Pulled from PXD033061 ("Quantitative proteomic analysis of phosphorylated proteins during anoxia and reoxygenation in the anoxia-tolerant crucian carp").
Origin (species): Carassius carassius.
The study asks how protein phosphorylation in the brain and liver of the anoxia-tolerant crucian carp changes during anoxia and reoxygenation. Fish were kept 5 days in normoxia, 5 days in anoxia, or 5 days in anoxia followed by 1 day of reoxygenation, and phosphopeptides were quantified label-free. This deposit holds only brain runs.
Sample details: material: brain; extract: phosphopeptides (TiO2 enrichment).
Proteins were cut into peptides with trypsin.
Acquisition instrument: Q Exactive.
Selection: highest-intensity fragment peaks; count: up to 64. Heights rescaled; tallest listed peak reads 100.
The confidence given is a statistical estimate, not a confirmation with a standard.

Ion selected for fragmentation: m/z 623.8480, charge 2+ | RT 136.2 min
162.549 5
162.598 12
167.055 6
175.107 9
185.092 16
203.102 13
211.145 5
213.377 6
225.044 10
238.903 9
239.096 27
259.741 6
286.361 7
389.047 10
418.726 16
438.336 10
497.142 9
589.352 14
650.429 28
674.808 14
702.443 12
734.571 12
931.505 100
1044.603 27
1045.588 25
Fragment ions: 589.35 = y5; 702.44 = y6 +L; 931.51 = y8 +ND; 1044.60 = y9 +L; 203.10 = b2 +TT; 185.09 = b2-H2O; 175.11 = a2
Proposed peptide: TTLNDLLDTLK, probability 90%
Chemical formula: C54H95N13O20; Calculated monoisotopic mass: 1245.6816 Da; Precursor error: -0.1 ppm; Explained intensity: 47%; Cleavages seen: 4 of 10; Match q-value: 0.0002; Stretches of unproven order: N4-D5, L7-K11